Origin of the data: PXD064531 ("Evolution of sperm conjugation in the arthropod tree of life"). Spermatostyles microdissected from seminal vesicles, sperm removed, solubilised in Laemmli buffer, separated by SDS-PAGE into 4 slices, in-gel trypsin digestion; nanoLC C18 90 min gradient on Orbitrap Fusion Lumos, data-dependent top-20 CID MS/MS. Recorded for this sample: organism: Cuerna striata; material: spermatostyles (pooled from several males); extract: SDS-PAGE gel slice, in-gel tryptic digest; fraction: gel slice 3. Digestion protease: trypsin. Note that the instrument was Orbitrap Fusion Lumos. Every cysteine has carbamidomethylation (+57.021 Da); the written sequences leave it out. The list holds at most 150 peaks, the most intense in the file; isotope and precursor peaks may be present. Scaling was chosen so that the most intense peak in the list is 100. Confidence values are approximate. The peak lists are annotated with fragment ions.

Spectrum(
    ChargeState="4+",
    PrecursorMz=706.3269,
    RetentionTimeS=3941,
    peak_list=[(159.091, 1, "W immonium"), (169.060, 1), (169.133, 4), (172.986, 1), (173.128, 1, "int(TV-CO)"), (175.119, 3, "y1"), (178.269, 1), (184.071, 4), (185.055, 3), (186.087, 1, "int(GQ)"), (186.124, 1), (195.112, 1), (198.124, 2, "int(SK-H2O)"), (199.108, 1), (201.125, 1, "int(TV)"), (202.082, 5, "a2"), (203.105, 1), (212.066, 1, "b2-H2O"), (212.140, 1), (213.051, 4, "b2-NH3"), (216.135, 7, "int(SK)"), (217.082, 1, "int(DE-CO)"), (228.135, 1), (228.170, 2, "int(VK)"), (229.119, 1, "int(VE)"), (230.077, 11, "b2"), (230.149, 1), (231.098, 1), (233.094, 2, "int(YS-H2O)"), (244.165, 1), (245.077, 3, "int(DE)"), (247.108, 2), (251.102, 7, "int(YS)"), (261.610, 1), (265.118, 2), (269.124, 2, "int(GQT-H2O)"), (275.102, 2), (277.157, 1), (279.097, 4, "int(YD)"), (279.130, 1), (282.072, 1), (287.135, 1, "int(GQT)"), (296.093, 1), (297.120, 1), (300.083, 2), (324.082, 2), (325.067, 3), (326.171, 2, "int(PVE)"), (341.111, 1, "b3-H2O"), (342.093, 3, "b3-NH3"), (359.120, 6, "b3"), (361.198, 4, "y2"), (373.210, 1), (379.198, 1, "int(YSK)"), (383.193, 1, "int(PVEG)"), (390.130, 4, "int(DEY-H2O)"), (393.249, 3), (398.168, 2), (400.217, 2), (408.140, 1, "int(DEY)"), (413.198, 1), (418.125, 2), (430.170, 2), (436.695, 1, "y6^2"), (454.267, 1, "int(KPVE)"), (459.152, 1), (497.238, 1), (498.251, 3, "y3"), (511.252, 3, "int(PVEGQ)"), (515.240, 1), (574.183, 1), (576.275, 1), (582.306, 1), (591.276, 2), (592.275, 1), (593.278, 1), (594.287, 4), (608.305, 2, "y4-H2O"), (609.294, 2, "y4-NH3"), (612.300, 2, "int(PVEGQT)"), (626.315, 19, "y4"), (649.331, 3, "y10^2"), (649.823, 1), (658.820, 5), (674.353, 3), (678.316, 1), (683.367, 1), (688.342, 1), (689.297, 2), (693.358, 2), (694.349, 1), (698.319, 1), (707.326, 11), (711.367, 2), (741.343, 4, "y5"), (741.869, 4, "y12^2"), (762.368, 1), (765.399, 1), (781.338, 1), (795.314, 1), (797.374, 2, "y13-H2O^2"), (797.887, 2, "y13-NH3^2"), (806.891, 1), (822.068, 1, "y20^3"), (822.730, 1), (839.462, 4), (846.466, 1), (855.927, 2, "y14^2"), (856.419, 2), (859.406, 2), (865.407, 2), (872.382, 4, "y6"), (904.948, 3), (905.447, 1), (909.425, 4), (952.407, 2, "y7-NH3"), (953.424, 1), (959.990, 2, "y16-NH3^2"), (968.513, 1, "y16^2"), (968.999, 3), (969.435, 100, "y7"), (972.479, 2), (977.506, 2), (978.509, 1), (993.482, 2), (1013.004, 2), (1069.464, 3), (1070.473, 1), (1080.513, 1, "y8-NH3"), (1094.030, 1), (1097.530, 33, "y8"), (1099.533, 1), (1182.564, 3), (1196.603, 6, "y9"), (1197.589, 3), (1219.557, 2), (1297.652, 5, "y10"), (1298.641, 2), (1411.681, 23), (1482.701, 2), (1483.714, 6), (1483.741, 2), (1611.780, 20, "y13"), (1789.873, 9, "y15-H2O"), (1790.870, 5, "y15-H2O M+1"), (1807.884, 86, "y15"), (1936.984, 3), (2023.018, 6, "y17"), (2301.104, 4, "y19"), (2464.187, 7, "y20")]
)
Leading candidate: NDEYDYSKPVEGQTVKPMDQHWR
Estimated probability: 99%
Theoretical neutral mass: 2821.2766 Da; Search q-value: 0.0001; Source protein: succinate dehydrogenase (g.20517, A0A1B6EZ12); Neutral mass: 2821.278 Da; Stretches of unproven order: N1-D2, D5-Y6, G12-Q13